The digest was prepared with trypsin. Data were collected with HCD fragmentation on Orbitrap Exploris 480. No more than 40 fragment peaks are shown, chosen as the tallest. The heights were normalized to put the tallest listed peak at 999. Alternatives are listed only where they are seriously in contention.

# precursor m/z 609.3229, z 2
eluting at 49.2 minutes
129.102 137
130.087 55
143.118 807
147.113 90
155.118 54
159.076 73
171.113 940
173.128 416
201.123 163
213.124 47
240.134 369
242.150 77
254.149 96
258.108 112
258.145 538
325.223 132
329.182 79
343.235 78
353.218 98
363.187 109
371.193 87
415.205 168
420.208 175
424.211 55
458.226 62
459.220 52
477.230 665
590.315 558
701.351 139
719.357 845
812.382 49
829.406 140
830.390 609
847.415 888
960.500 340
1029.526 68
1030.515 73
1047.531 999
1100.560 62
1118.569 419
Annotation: 147.113 -> y(1) +K, 363.187 -> y(3) +SE, 420.208 -> y(4) +G, 477.230 -> y(5) +G, 590.315 -> y(6) +L, 719.357 -> y(7) +E, 847.415 -> y(8) +Q, 424.211 -> y(8)^2+, 960.500 -> y(9) +L, 1047.531 -> y(10) +S, 1118.569 -> y(11) +A, 171.113 -> b(2) +VA, 258.145 -> b(3) +S, 129.102 -> y(1)-H2O, 130.087 -> y(1)-NH3, 459.220 -> y(5)-H2O, 701.351 -> y(7)-H2O, 829.406 -> y(8)-H2O, 830.390 -> y(8)-NH3, 415.205 -> y(8)-H2O^2+, 1029.526 -> y(10)-H2O, 1100.560 -> y(11)-H2O, 240.134 -> b(3)-H2O, 353.218 -> b(4)-H2O, 143.118 -> a(2), 159.076 -> internal AS, 173.128 -> internal SL-CO, 201.123 -> internal SL, 242.150 -> internal LQ, 258.108 -> internal QE, 329.182 -> internal SLQ, 371.193 -> internal LQE, 458.226 -> internal SLQE
First choice: VASLQELGGSEK, confident, 99%
Elemental formula: C51H88N14O20 | Monoisotopic mass: 1216.6299 Da | Bond coverage: 10 of 11 | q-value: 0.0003 | Neutral mass: 1216.631 Da | Specificity: one end was not made by the enzyme | Residues whose order the peaks leave open: S10-E11